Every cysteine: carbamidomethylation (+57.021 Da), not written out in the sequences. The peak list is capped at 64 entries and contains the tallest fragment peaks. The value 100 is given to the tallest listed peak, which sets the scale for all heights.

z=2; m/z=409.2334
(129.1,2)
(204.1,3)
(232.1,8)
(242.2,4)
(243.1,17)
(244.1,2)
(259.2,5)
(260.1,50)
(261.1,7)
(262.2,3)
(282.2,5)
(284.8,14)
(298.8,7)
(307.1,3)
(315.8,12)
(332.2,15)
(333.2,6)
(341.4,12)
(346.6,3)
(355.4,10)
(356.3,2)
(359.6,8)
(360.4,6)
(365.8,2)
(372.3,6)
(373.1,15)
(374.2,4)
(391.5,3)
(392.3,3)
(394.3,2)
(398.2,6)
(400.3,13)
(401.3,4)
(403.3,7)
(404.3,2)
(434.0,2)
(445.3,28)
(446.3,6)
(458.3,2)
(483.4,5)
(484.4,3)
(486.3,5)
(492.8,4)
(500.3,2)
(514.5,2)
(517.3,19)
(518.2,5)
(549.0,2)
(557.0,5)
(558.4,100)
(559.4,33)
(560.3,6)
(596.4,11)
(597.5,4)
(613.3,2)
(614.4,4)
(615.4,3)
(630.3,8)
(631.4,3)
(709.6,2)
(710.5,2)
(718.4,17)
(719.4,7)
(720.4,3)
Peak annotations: 204.1 [y2+], 332.2 [y4+], 445.3 [y5+], 558.4 [y6+], 718.4 [y7+], 260.1 [b2+], 373.1 [b3+], 486.3 [b4+], 614.4 [b6+], 129.1 [y1-H2O+], 242.2 [b2-H2O+], 243.1 [b2-NH3+], 596.4 [b6-H2O+], 232.1 [a2+], 400.3 [precursor-H2O++], 374.2 [b3+ isotope], 446.3 [y5+ isotope], 559.4 [y6+ isotope], 597.5 [b6-H2O+ isotope], 719.4 [y7+ isotope]
Rank 1: VCIIGAGK, confident
Mods: only the fixed ones
Backbone bonds with an ion: 5 of 7
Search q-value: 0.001
From protein: Glutamyl-tRNA reductase (HemA, Q9FPR7)
Measured neutral mass: 816.452 Da
Order taken from the database: G5-A6, G7-K8

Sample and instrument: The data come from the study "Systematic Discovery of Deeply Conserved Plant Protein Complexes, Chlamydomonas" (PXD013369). Taxonomy: Chlamydomonas reinhardtii. Conditions of this sample: run type: fraction series; strain: UTEX 2337 (cell wall-less); material: whole cells; extract: nuclear extract (CelLytic PN kit); method: size exclusion fractionation (BioSep-SEC-s4000), Orbitrap Fusion; fraction: 27. The digesting enzyme was trypsin. Fragment masses are of low resolution, good to about 0.5 m/z.